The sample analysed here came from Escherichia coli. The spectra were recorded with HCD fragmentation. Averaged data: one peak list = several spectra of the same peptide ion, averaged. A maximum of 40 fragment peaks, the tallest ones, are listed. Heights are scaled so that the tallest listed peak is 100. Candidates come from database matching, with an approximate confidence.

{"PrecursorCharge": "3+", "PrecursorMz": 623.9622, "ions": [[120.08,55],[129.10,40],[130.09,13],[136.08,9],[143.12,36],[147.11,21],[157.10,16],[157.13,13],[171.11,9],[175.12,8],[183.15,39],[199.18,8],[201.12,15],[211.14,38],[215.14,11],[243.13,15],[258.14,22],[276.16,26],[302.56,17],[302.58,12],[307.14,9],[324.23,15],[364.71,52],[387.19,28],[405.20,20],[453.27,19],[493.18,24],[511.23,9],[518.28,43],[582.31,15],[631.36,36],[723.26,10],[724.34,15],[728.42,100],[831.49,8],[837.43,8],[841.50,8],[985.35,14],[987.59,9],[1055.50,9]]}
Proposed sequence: GISEEDAISMIVNGFC(+57.02)K
How sure: 0.99
Chemical formula: C79H128N20O28S2
Share of listed intensity explained: 31%
Protein match: Iron-sulfur cluster assembly protein SufB (sufB, P77522)
Residues: 452-468
Species: Escherichia coli
Labelled peaks: y1 at 147.11, y2 at 307.14, y4 at 511.23, y6 at 724.34, y7 at 837.43, y9 at 1055.50, b2 at 171.11, b3 at 258.14, b4 at 387.19, y1-H2O at 129.10, y1-NH3 at 130.09, a2 at 143.12, F immonium at 120.08